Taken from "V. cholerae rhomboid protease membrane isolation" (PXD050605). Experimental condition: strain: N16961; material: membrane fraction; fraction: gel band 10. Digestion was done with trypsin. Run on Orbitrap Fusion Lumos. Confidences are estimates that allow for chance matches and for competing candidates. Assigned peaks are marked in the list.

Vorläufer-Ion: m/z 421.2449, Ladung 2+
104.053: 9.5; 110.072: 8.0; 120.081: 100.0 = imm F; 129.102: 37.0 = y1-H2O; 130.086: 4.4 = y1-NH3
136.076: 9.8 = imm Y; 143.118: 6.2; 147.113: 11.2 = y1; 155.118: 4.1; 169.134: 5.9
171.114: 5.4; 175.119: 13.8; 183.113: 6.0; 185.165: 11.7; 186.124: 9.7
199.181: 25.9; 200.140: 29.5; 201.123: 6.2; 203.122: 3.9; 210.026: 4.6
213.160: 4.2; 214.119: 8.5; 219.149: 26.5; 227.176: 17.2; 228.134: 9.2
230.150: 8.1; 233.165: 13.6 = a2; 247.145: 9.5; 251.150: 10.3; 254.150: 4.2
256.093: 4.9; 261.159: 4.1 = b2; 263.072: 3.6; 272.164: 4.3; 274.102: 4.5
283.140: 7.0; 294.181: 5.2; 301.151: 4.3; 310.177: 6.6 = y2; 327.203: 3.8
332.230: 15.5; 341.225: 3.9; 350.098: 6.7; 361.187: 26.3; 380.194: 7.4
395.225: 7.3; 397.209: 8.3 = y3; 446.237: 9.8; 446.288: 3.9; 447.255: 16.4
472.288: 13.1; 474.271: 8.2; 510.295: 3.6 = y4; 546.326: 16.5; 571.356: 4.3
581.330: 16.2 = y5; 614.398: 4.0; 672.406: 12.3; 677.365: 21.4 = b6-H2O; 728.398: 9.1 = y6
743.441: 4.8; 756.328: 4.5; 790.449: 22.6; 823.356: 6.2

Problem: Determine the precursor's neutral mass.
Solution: Using (m/z − 1.00728) × 2, the mass is 840.475 Da.

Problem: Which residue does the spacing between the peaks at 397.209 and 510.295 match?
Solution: Here the gap is 113.086, a match for leucine or isoleucine (L/I) with its residue mass of 113.084.

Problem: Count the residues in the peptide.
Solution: Length: 7 residues.

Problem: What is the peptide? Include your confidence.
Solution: LFALSYK, probability 99%
Probably mixed in: FVNILMVDGKK, charge 3, m/z 421.91; its peaks: b2 247.145, y3 332.230, b3 361.187, y4 447.255, b4 474.271, y5 546.326, y7 790.449